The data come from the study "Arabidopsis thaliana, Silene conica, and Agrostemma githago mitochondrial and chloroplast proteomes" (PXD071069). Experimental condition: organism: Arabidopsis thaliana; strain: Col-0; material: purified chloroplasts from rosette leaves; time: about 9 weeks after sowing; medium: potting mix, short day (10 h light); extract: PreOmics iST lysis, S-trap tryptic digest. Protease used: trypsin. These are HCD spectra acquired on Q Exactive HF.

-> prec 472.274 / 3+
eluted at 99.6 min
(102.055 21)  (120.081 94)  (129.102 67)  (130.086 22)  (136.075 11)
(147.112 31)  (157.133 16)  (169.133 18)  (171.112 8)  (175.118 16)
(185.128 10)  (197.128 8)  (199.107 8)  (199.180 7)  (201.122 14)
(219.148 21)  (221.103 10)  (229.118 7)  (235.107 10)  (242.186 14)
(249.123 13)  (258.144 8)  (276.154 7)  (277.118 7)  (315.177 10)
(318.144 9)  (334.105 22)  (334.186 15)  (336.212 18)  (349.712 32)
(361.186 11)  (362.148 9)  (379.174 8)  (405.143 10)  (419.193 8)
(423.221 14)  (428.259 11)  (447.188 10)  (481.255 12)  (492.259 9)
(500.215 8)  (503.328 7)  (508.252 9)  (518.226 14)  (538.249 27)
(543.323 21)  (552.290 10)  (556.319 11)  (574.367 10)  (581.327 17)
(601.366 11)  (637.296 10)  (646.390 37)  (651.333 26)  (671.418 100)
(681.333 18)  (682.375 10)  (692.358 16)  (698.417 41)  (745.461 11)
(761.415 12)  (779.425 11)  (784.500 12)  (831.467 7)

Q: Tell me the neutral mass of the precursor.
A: 1413.800 Da, the result of (m/z minus 1.00728) times 3.

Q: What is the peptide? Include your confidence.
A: IASMDIIPASLRK
Probability: 0.99
Competing matches: nothing close

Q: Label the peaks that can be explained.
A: 129.102 (y1-H2O) | 130.086 (y1-NH3) | 147.112 (y1) | 157.133 (a2) | 185.128 (b2) | 334.105 (int. SMD) | 336.212 (y6 2+) | 405.143 (int. ASMD) | 428.259 (int. ASLR) | 447.188 (int. SMDI) | 500.215 (b5-H2O) | 503.328 (y4) | 518.226 (b5) | 574.367 (y5) | 671.418 (y6) | 784.500 (y7)